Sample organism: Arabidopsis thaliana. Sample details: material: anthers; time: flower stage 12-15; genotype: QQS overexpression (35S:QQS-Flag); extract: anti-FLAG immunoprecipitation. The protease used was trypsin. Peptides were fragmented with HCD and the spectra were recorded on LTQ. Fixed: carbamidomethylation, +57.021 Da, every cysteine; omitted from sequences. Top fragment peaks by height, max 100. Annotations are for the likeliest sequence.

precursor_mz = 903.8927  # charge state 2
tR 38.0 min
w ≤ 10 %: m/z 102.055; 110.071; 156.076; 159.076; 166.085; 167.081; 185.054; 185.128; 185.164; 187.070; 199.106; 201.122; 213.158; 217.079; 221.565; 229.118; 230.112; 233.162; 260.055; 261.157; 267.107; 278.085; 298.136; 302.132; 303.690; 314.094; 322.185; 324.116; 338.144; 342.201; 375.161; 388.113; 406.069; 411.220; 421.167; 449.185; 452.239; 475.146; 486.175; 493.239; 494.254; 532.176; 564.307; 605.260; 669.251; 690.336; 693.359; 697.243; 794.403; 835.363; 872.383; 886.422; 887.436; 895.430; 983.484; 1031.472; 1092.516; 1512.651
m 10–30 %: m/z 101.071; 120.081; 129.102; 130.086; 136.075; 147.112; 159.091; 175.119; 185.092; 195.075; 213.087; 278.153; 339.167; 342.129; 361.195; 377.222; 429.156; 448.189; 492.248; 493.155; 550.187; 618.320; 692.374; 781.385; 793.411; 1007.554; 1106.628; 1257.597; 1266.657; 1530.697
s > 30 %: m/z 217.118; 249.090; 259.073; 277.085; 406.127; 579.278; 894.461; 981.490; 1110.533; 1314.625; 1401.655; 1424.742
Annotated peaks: b2 (277.09), b3 (406.13), y5 (579.28), y9 (981.49), a2 (249.09), y10 (1110.53), b2-H2O (259.07), y13 (1401.66), y8 (894.46), y12 (1314.63), immonium F (120.08), y2 (278.15), y1 (147.11), b3-CH4SO (342.13), y1-H2O (129.10), y7 (793.41), b2-CH4SO (213.09), y14 (1530.70), y3 (377.22), y11 (1257.60), b4 (493.16), y4 (492.25), y1-NH3 (130.09), b5 (550.19), b4-H2O (475.15), b3-H2O (388.11), y10-H2O (1092.52), b5-H2O (532.18), internal IS (201.12), a6 (669.25), b6 (697.24), immonium E (102.06), internal SDV (302.13)
Sequence: M[Oxidation]EESGFESTTISDVMK - secure, 99%
Modified residues: oxidation on M1
Explained intensity: 59%
Neutral mass: 1805.771 Da
Order not fixed by the main ion series: M1-E2, T10-I11